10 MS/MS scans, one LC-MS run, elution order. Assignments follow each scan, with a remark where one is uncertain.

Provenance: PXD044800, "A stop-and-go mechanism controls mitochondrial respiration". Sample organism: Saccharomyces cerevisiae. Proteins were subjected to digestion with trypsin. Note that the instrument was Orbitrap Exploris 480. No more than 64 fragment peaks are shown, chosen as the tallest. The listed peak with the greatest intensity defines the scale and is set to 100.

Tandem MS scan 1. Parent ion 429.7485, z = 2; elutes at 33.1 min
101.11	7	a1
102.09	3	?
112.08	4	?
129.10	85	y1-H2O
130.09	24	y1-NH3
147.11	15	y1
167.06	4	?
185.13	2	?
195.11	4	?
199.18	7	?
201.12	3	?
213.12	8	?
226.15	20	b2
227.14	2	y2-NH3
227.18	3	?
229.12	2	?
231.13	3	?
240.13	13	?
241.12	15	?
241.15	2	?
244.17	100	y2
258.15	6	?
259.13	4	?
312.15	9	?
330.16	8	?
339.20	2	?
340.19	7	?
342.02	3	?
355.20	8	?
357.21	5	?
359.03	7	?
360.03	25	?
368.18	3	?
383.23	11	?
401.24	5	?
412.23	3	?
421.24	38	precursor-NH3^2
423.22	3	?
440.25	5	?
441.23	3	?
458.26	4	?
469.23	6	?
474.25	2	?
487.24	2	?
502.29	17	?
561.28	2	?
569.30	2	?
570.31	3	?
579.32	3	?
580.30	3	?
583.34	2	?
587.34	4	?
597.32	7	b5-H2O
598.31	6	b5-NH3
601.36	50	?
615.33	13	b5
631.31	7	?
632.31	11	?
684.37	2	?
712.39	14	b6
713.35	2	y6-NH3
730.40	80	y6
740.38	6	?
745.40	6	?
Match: KPQNFPK (70%)

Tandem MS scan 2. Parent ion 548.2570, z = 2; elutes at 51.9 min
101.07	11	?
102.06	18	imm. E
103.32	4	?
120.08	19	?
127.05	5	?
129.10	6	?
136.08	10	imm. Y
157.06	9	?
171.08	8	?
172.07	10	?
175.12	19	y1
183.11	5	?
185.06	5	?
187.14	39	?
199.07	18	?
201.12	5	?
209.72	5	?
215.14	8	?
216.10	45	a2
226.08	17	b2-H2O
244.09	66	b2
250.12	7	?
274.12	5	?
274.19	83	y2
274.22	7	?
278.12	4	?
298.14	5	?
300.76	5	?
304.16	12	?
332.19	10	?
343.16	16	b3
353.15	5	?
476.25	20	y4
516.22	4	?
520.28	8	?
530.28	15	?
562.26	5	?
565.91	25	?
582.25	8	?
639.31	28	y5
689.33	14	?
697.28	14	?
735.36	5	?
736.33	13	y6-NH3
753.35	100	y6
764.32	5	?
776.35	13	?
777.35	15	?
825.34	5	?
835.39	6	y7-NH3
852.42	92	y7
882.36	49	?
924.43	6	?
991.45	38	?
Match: NEVNYSDVR (99%)
Error: +0.2 ppm
Source protein: Peroxisomal catalase A (CTA1, P15202)
Probable co-eluting peptide: TLGQDYDER (2+, m/z 548.75): b2 215.14, y2 304.16, y4 582.25, y5 697.28, y6 825.34, y7 882.36

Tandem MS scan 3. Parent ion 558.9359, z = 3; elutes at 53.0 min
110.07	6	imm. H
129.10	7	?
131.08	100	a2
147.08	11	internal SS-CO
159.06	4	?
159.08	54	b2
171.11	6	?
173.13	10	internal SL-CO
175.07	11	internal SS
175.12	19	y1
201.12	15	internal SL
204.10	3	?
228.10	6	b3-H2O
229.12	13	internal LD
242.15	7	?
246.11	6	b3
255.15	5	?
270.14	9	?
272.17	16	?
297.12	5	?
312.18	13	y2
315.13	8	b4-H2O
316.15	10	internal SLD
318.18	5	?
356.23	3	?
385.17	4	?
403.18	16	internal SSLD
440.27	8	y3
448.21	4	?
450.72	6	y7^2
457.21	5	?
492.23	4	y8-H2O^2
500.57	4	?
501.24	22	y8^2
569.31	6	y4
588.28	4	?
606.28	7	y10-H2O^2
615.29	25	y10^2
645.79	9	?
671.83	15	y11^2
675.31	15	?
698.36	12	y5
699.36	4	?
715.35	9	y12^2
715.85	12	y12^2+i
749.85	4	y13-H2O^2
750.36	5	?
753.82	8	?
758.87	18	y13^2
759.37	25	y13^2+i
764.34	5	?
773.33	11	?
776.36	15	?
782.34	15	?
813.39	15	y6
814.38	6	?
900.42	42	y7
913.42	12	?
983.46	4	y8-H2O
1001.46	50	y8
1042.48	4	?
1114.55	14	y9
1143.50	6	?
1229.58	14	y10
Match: SASSLDLTSDEEKHR (99%)
Error: +0.1 ppm
Source protein: Phosphatidylserine decarboxylase proenzyme 1, mitochondrial (PSD1, P39006)

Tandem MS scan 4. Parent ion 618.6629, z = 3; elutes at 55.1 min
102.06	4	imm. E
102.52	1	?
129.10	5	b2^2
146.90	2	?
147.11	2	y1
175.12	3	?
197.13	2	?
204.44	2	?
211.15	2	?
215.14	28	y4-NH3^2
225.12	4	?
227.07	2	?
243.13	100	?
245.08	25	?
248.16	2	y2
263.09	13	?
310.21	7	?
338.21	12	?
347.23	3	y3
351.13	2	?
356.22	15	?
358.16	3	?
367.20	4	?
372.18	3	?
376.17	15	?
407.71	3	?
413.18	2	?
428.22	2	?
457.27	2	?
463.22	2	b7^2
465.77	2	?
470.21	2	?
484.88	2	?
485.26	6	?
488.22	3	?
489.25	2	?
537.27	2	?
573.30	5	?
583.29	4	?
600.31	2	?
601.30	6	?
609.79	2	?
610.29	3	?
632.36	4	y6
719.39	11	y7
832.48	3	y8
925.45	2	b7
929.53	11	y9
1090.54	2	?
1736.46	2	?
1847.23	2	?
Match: KKYETM[+15.9949]QPLSGEVVTK (99%)
Error: +3.5 ppm
Source protein: Protein PET117, mitochondrial (PET117, Q02771)

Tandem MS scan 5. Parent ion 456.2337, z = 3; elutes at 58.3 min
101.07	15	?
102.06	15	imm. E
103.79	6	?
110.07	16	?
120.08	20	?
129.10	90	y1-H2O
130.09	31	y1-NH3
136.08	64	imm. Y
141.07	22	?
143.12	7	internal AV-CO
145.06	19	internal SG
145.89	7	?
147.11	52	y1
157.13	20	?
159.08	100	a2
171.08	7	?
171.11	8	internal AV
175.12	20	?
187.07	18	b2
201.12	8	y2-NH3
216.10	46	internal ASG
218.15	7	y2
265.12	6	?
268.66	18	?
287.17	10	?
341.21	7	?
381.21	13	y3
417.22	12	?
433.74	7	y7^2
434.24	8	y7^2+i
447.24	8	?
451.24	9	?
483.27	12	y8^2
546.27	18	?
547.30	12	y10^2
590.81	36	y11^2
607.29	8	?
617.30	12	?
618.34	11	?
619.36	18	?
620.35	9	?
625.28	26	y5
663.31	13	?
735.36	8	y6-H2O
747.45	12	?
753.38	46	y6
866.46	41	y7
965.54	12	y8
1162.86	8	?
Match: DASGAVIKEDYAK (99%)
Error: +1.2 ppm
Source protein: Carboxylic acid transporter protein homolog (JEN1, P36035)

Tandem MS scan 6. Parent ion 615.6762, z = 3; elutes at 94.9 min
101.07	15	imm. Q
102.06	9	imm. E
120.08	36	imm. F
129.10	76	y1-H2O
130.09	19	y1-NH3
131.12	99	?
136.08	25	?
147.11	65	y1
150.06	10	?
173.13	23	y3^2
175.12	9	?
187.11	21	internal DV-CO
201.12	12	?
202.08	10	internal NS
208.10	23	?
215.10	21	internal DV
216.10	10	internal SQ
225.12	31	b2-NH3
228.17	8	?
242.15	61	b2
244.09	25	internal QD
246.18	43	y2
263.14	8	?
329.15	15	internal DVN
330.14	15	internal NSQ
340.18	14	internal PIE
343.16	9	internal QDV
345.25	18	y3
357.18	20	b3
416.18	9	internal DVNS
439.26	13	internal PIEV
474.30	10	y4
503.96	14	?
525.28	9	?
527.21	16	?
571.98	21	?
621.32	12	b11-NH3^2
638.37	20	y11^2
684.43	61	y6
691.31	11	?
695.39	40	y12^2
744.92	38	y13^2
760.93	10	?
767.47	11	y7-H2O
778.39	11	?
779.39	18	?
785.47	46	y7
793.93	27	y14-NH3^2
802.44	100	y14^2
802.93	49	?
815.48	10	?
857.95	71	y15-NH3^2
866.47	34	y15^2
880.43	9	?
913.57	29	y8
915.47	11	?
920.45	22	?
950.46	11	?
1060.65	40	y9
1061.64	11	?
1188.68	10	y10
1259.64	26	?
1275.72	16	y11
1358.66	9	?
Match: LQDVNSQFKTPIEVVK (99%)
Error: +1.3 ppm
Source protein: Mitochondrial 2-oxodicarboxylate carrier 1 (ODC1, Q03028)

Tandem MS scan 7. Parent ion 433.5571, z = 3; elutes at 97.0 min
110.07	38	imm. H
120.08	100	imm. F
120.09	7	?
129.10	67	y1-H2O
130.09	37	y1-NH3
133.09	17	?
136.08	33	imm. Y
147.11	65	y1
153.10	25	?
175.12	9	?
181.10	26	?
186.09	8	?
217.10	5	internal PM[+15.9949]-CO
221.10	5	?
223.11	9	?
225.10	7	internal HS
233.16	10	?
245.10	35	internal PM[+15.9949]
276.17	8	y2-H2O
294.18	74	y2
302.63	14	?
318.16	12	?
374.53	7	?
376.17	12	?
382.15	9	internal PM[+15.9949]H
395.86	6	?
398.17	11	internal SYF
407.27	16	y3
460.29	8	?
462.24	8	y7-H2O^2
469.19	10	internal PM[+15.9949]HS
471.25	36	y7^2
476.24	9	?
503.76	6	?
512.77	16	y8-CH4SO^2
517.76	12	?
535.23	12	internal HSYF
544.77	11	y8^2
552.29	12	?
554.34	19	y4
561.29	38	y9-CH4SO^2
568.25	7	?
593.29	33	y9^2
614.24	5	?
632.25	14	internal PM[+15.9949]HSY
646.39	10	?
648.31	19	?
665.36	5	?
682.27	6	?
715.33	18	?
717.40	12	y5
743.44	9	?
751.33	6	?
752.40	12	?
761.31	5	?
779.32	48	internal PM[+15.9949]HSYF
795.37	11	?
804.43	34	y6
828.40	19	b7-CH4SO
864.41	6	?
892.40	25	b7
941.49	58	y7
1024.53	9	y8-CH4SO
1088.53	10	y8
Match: IPM[+15.9949]HSYFIFK (99%)
Error: -2.6 ppm

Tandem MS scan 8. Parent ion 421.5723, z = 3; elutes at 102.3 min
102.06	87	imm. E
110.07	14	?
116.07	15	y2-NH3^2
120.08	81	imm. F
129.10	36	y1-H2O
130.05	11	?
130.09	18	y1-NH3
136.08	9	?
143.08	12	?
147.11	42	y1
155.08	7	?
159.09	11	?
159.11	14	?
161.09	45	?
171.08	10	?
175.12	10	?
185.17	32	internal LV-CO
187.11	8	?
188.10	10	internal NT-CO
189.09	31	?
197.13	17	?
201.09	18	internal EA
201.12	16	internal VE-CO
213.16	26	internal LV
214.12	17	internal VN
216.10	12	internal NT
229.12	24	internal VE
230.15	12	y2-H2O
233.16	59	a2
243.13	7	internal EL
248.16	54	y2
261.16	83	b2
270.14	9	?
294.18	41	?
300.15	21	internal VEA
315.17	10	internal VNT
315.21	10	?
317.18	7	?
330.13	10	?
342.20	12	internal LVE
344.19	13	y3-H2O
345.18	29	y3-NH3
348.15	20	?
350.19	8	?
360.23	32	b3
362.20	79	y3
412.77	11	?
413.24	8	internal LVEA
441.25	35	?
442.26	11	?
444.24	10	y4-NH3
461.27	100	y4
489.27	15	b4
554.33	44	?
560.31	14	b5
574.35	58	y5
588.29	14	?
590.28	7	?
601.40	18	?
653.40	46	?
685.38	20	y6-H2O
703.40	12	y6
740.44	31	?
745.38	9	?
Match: FLVEAELVNTK (99%)
Error: +2.6 ppm
Source protein: Mitochondrial inner membrane m-AAA protease component YTA10 (AFG3, P39925)

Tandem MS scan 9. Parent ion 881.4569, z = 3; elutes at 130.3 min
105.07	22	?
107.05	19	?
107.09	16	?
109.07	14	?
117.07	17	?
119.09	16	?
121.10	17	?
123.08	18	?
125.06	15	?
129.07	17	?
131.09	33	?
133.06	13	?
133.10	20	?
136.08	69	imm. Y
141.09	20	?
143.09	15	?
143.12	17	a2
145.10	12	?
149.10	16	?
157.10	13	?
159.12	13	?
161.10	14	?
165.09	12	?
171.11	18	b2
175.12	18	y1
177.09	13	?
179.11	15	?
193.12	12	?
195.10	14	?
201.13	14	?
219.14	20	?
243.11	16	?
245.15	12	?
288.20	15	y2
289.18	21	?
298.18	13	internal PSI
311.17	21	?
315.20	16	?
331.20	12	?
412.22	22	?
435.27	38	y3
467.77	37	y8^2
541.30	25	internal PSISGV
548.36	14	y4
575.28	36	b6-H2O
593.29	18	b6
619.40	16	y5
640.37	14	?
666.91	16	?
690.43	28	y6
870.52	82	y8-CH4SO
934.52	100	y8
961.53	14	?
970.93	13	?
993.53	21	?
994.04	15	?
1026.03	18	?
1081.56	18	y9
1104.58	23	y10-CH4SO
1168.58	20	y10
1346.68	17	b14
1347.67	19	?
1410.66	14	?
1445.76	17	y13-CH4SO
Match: GLYSATPSISGVVNQSM[+15.9949]PM[+15.9949]AAIFLR (90%)
Error: +9.3 ppm
Source protein: Uncharacterized protein YPR063C (YPR063C, Q12160)

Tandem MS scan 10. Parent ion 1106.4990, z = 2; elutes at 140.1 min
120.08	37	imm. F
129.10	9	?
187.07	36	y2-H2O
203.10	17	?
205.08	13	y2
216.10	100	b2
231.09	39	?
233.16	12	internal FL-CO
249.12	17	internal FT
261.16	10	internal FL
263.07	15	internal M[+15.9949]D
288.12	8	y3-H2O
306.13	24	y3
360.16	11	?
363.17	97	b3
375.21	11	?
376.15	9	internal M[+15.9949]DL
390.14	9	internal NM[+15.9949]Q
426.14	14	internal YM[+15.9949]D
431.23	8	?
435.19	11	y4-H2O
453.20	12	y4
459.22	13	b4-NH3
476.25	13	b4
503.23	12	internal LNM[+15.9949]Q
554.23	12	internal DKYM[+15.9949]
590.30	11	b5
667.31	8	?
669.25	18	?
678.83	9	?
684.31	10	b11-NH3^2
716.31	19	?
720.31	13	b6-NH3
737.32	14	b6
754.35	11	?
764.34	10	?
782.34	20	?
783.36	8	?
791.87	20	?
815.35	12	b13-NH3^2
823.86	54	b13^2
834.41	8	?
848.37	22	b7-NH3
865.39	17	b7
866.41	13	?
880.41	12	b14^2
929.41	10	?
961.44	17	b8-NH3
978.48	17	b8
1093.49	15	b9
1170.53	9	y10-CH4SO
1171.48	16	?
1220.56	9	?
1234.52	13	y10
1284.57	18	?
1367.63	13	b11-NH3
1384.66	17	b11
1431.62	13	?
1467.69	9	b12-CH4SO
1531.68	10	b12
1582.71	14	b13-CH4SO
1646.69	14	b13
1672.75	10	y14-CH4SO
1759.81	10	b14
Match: TNFLNM[+15.9949]QIDKYM[+15.9949]DLFTEG (99%)
Error: -1.3 ppm
Source protein: Probable 2-methylcitrate dehydratase (PDH1, Q12428)